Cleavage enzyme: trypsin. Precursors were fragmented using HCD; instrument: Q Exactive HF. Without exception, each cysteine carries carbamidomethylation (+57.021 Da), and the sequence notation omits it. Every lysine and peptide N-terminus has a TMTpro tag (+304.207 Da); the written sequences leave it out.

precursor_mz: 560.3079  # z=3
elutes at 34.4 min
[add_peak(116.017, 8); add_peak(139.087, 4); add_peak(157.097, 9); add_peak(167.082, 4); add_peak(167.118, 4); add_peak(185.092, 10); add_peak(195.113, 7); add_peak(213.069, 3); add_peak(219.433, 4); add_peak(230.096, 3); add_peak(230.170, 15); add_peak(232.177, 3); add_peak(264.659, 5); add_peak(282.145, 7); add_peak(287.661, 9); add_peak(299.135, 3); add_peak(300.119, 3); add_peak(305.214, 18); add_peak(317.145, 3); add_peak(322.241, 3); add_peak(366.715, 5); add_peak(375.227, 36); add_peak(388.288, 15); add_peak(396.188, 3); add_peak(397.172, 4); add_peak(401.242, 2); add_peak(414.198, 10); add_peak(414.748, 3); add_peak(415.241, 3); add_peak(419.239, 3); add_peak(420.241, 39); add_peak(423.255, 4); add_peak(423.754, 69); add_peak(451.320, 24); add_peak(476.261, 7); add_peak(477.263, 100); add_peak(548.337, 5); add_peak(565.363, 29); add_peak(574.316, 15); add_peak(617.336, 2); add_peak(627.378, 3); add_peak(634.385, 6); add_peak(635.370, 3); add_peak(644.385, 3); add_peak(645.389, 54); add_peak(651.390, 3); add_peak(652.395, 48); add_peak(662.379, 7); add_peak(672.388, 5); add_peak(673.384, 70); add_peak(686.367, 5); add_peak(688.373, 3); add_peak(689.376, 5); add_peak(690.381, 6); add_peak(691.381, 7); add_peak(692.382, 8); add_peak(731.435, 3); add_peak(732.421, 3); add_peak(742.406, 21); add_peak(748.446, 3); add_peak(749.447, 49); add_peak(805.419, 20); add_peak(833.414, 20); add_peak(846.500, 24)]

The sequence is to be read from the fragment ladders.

Charge 3+ and m/z 560.3079 put the neutral mass of the precursor at 1677.902 Da.

y ions in order from the C-terminus, measured from water plus a proton (19.018):
y1 451.320: +432.302 = K(+304.21)
y2 565.363: +114.043 = N
y3 652.395: +87.032 = S
y4 749.447: +97.052 = P
y5 846.500: +97.053 = P
Whole peptide (MH+) minus the last y ion: 832.41 = residues not identified by this step

We read the b series from the N-terminus, starting from a proton (1.007):
b1 420.241: +419.234 = D with the terminal +304.21
b2 477.263: +57.022 = G
b3 574.316: +97.053 = P
b4 673.384: +99.068 = V
b5 833.414: +160.030 = C(+57.02)

The sequence assigned to this spectrum is DGPVCPPSNK, and its computed mass is 1677.901 Da.

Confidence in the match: confident
Annotation: 451.320 y1 | 565.363 y2 | 652.395 y3 | 749.447 y4 | 375.227 y4++ | 846.500 y5 | 423.754 y5++ | 420.241 b1 | 477.263 b2 | 574.316 b3 | 673.384 b4 | 833.414 b5 | 548.337 y2-NH3 | 634.385 y3-H2O | 635.370 y3-NH3 | 731.435 y4-H2O | 732.421 y4-NH3 | 366.715 y4-NH3++ | 414.748 y5-H2O++ | 415.241 y5-NH3++ | 645.389 a4 | 805.419 a5 | 157.097 internal PS-CO | 167.082 internal PS-H2O | 167.118 internal PP-CO | 185.092 internal PS | 195.113 internal PP | 282.145 internal PPS | 299.135 internal PSN | 396.188 internal PPSN | 305.214 intact tag